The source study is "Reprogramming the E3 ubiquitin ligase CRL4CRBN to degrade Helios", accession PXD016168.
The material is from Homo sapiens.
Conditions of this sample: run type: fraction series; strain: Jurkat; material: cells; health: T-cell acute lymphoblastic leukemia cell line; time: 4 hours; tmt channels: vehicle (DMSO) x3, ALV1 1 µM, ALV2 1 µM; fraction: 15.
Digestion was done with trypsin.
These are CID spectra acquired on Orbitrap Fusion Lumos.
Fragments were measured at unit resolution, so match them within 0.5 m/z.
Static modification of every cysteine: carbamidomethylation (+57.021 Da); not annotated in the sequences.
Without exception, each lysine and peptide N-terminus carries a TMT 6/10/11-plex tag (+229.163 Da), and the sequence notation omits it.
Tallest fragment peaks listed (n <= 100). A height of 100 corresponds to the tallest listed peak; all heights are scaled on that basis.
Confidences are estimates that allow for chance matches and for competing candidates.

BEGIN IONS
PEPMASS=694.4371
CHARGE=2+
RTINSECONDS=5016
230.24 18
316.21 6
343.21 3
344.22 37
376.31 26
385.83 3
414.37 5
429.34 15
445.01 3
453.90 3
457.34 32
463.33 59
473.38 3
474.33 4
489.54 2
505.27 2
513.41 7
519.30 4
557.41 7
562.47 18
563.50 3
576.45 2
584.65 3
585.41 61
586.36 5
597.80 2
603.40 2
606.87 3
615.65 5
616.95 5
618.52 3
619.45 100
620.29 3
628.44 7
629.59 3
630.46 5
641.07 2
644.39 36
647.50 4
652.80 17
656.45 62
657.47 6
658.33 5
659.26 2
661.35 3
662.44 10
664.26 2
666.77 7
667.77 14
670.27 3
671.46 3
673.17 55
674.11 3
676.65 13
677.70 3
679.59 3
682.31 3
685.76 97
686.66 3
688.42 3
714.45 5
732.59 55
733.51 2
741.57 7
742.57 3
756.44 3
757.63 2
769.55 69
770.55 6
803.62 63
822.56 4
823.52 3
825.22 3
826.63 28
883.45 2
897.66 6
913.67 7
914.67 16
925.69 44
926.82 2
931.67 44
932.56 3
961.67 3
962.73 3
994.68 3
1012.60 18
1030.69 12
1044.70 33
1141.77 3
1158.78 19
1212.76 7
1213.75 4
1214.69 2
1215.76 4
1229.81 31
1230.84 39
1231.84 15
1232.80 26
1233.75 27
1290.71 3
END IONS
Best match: NLQALGVSK [confident]
Modified residues: only the fixed ones; Chemical formula: C56[13C]8H112N14[15N]2O17; Calculated monoisotopic mass: 1386.8600 Da; Explained intensity: 65%; Backbone bonds with an ion: 8 of 8; Protein match: tRNA wybutosine-synthesizing protein 2 homolog (TRMT12, Q53H54); Taxon: Homo sapiens; Precursor neutral mass: 1386.860 Da; Order not fixed by the main ion series: none
Peak labels: 316.21 [a1], 344.22 [b1], 376.31 [y1], 429.34 [a2], 457.34 [b2], 463.33 [y2], 557.41 [a3], 562.47 [y3], 563.50 [y3 isotope], 585.41 [b3], 586.36 [b3 isotope], 619.45 [y4], 620.29 [y4 isotope], 628.44 [a4], 656.45 [b4], 657.47 [b4 isotope], 685.76 [precursor-H2O^2+], 714.45 [y5-H2O], 732.59 [y5], 733.51 [y5 isotope], 741.57 [a5], 769.55 [b5], 770.55 [b5 isotope], 803.62 [y6], 826.63 [b6], 897.66 [a7], 913.67 [y7-H2O], 914.67 [y7-NH3], 925.69 [b7], 926.82 [b7 isotope], 931.67 [y7], 932.56 [y7 isotope], 994.68 [b8-H2O], 1012.60 [b8], 1044.70 [y8]